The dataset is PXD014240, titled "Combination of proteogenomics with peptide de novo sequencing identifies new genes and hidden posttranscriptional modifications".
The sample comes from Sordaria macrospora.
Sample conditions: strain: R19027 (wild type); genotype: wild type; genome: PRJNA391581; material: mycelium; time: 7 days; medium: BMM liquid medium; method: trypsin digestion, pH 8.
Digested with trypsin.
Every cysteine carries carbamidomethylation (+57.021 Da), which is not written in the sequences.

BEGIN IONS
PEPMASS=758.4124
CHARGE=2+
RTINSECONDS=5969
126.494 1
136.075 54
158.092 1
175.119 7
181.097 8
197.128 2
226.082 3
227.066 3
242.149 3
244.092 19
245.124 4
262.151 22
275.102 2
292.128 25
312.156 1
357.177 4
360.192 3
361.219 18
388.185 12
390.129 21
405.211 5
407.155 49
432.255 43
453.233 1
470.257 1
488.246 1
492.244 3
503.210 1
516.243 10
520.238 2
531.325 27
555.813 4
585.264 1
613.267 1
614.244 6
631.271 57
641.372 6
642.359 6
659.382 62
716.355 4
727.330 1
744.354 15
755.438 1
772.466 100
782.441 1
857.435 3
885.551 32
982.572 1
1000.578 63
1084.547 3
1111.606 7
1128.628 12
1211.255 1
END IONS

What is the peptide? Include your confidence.
(-17.03)-QIYQDIIQVAVSR
Conf.: near certain, 99%

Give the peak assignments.
| m/z | ion |
|---|---|
| 136.075 | imm(Y) |
| 158.092 | y1-NH3+ |
| 175.119 | y1+ |
| 197.128 | a2+ |
| 242.149 | internal IQ |
| 244.092 | internal QD |
| 245.124 | y2-NH3+ |
| 262.151 | y2+ |
| 292.128 | internal YQ |
| 357.177 | internal QDI |
| 360.192 | a3+ |
| 361.219 | y3+ |
| 388.185 | b3+ |
| 405.211 | internal IYQ |
| 407.155 | internal YQD |
| 432.255 | y4+ |
| 470.257 | internal QDII |
| 488.246 | a4+ |
| 516.243 | b4+ |
| 520.238 | internal IYQD |
| 531.325 | y5+ |
| 555.813 | y10-H2O++ |
| 614.244 | b5-NH3+ |
| 631.271 | b5+ |
| 641.372 | y6-H2O+ |
| 642.359 | y6-NH3+ |
| 659.382 | y6+ |
| 716.355 | a6+ |
| 727.330 | b6-NH3+ |
| 744.354 | b6+ |
| 755.438 | y7-NH3+ |
| 772.466 | y7+ |
| 857.435 | b7+ |
| 885.551 | y8+ |
| 982.572 | y9-H2O+ |
| 1000.578 | y9+ |
| 1111.606 | y10-NH3+ |
| 1128.628 | y10+ |

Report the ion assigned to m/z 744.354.
m/z 744.354 is labelled b6+, which refers to the first 6 residues (QIYQDI), charge 1+.

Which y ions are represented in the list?
y1, y2, y3, y4, y5, y6, y7, y8, y9 and y10.

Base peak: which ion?
The peak at m/z 772.466 comes from y7+, that is, the last 7 residues (IQVAVSR), charge 1+.